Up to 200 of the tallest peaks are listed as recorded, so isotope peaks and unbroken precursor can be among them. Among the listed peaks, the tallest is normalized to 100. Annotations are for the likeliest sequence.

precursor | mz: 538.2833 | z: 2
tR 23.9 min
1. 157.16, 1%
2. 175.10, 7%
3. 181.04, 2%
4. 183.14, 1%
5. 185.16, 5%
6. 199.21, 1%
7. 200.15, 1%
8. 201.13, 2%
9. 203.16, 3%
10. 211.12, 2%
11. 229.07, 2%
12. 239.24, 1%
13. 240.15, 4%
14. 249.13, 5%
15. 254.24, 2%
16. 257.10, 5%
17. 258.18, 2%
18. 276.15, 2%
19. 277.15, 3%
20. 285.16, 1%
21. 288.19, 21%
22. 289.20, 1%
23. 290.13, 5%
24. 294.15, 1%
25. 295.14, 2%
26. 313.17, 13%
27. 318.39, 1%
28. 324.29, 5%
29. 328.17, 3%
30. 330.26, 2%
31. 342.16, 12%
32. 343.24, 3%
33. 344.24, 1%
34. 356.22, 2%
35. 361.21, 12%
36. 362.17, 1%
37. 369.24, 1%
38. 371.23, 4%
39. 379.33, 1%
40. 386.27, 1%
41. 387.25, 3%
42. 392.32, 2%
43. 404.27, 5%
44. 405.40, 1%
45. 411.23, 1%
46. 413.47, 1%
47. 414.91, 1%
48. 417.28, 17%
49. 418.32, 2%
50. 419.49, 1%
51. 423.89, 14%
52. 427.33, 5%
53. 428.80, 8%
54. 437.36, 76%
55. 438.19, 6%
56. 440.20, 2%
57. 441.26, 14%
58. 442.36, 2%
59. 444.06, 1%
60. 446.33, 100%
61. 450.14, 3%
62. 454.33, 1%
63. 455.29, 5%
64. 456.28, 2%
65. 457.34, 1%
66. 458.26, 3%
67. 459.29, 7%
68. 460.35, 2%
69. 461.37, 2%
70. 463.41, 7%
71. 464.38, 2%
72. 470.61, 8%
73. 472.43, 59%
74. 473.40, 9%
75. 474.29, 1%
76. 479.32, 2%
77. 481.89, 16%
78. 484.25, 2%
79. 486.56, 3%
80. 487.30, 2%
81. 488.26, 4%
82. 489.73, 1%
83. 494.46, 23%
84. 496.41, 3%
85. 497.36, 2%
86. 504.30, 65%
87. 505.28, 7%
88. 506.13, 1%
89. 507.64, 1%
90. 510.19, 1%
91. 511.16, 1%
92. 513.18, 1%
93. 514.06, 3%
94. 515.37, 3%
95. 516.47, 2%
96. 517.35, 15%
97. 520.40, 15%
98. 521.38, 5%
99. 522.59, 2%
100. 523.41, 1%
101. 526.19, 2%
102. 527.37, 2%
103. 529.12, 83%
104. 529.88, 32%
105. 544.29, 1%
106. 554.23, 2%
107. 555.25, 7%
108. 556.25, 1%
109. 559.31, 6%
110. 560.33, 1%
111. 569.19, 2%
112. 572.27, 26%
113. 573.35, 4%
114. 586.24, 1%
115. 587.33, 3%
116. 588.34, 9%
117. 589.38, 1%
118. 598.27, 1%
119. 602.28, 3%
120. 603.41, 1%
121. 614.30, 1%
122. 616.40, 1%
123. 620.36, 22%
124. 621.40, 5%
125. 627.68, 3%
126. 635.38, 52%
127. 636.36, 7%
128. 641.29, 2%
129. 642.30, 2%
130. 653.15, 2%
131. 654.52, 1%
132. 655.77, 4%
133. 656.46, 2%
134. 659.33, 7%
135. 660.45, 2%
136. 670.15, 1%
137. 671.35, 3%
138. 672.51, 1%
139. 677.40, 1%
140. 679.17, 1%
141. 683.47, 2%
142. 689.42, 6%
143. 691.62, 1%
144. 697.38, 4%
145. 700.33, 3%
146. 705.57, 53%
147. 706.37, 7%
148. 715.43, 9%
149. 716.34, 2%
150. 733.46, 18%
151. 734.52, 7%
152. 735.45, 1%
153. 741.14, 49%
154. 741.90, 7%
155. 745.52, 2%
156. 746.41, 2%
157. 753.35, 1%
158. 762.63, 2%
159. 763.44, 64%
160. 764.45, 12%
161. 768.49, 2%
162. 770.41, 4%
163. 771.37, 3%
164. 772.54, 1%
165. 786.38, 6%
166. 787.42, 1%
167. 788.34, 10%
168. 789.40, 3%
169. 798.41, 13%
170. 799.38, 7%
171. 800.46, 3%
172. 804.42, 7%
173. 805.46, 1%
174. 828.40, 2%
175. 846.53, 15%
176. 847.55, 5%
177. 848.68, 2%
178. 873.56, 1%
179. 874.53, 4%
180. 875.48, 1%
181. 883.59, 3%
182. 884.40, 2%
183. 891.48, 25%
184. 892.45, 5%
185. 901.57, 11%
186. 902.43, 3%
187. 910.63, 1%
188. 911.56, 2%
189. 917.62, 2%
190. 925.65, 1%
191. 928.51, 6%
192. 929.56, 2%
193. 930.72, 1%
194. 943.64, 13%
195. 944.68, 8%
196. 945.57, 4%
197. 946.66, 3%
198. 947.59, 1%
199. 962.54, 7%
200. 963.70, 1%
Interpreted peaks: 175.10 -> y1+ | 185.16 -> b2+ | 288.19 -> y2+ | 313.17 -> b3+ | 417.28 -> y3+ | 418.32 -> y3+ M+1 | 437.36 -> y7-H2O++ | 441.26 -> b4+ | 442.36 -> b4+ M+1 | 446.33 -> y7++ | 481.89 -> y8++ | 504.30 -> y4+ | 505.28 -> y4+ M+1 | 529.12 -> parent-H2O++ | 555.25 -> b5-NH3+ | 556.25 -> b5-NH3+ M+1 | 572.27 -> b5+ | 573.35 -> b5+ M+1 | 635.38 -> y5+ | 636.36 -> y5+ M+1 | 641.29 -> b6-H2O+ | 659.33 -> b6+ | 660.45 -> b6+ M+1 | 763.44 -> y6+ | 764.45 -> y6+ M+1 | 770.41 -> b7-H2O+ | 788.34 -> b7+ | 789.40 -> b7+ M+1 | 891.48 -> y7+ | 892.45 -> y7+ M+1 | 901.57 -> b8+ | 902.43 -> b8+ M+1 | 962.54 -> y8+ | 963.70 -> y8+ M+1
Possible sequences: {"LAQQMSEIR": "firm"}
Formula: C44H78N14O15S
Monoisotopic mass: 1074.5492 Da
Precursor error: +2.7 ppm
Intensity explained: 47%
Backbone bonds with an ion: 8 of 8
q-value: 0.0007
Neutral mass: 1074.552 Da

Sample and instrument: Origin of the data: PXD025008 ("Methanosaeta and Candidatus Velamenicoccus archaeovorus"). Sample conditions: run type: fraction series; organism: Methanosaeta and Candidatus Velamenicoccus archaeovorus (enrichment culture); material: cells; medium: methanogenic medium with limonene as carbon source; fraction: gel slice 10. Proteins were digested with trypsin. How were the spectra acquired? On LTQ Orbitrap Velos, using CID. The fragment scans are low resolution (about ±0.5 m/z).